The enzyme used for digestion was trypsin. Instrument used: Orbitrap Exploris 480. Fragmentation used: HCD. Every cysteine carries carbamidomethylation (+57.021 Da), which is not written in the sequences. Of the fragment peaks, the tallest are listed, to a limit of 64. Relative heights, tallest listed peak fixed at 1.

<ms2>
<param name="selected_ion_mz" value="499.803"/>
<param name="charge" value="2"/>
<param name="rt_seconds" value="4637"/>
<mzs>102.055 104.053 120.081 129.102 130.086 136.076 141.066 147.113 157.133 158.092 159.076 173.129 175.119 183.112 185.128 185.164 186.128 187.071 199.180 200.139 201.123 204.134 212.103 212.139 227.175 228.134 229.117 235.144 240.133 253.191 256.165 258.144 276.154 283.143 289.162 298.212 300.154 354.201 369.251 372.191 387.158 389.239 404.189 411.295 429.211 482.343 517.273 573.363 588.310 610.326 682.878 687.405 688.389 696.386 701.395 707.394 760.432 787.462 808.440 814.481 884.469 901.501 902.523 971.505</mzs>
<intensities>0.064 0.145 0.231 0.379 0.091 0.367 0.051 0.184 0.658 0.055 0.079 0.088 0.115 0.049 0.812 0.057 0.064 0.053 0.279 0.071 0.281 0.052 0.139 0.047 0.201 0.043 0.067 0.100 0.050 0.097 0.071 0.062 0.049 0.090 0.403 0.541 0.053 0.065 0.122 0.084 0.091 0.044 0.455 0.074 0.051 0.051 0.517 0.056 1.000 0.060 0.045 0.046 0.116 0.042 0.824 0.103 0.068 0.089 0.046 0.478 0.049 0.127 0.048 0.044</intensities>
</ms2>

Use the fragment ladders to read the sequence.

Neutral precursor mass: 997.591 Da, from m/z 499.803 at charge 2+.

We read the y series from the C-terminus, starting from water plus a proton (19.018):
y1 175.119: +156.101 = R
y? 289.162: +114.043 = possibly N, or G + G
y? 404.189: +115.027 = possibly D
y? 517.273: +113.084 = L/I
y? 588.310: +71.037 = A
y? 701.395: +113.085 = L/I
y? 814.481: +113.086 = L/I
MH+ exceeds the last y ion by 184.12, corresponding to perhaps A + L/I (order unknown)

Take a proton (1.007) as the start and read the b series from the N-terminus:
b2 185.128: +184.121 = perhaps A + L/I (order unknown)
b3 298.212: +113.084 = L/I
b4 411.295: +113.083 = L/I

Result: <gap 184.121>LLAL<gap 115.027><gap 114.043>R, incomplete where a mass is shown. Read L as L or I.

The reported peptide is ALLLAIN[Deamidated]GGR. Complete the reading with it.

184.121 = AL (calculated 184.121)
115.027 = N[Deamidated] (calculated 115.027)
114.043 = GG (calculated 114.043)
The whole peptide comes to 997.592 Da, against 997.591 measured.

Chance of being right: 0.99
Fragment annotation: a2+ = 157.133, y1-NH3+ = 158.092, y1+ = 175.119, b2+ = 185.128, internal LL-CO = 199.180, internal IN[Deamidated]-CO = 201.123, internal LL = 227.175, internal IN[Deamidated] = 229.117, y3+ = 289.162, b3+ = 298.212, internal AIN[Deamidated] = 300.154, y4-NH3+ = 387.158, y4+ = 404.189, b4+ = 411.295, y5+ = 517.273, y6+ = 588.310, y7+ = 701.395, y8+ = 814.481